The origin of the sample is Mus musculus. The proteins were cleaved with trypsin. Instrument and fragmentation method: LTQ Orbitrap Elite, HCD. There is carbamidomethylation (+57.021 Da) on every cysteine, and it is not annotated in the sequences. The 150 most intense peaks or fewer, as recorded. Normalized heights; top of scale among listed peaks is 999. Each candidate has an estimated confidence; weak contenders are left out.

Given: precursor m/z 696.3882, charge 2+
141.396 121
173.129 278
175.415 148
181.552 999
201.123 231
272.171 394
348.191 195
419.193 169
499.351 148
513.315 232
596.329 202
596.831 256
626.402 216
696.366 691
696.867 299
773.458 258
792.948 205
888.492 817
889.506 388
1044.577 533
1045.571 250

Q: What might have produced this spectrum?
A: SLFGVDFLQLPR (0.99)

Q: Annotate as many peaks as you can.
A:
888.492,y(7)
1044.577,y(9)
272.171,y(2)
173.129,a(2)
773.458,y(6)
596.831,y(10)++ M+1
1045.571,y(9) M+1
513.315,y(4)
201.123,b(2)
626.402,y(5)
596.329,y(10)++
348.191,b(3)
419.193,FGVD internal

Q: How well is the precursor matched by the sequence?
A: That is an error of +0.7 ppm, since the calculated m/z is 696.3877.